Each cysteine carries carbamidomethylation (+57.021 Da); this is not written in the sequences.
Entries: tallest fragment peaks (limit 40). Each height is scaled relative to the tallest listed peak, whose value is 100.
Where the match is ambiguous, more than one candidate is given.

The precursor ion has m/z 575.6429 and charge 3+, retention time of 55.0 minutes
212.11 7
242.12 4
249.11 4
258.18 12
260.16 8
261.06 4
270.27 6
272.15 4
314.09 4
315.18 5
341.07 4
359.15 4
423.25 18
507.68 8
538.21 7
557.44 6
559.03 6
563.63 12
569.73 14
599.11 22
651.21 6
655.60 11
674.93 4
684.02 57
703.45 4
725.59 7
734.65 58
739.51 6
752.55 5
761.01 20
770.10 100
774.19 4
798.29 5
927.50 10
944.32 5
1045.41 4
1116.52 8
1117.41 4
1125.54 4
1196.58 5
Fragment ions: 260.16 is y2 | 423.25 is y3 | 212.11 is y3++ | 538.21 is y4 | 651.21 is y5 | 1125.54 is y8 | 563.63 is y8++ | 1196.58 is y9 | 599.11 is y9++ | 655.60 is y10++ | 684.02 is y11++ | 734.65 is y12++ | 770.10 is y13++ | 258.18 is b3 | 359.15 is b4 | 242.12 is y2-H2O | 674.93 is y11-H2O++ | 761.01 is y13-H2O++ | 507.68 is y13-H2O+++ | 341.07 is b4-H2O | 927.50 is y7 or b9 | 569.73 is precursor-H2O+++
ID: GEATGLAK(but)EFLDYLK
Certainty: weak, 55%
Also possible: n/a

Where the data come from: In terms of species, the sample is from Bacillus subtilis subsp. subtilis NCIB 3610 = ATCC 6051 = DSM 10. Conditions of this sample: strain: NCIB 3610; material: pellicle biofilm cells; time: 32 h. Digestion: trypsin. MS/MS fragmentation: HCD. Low-resolution MS/MS; allow 0.5 m/z on fragment masses.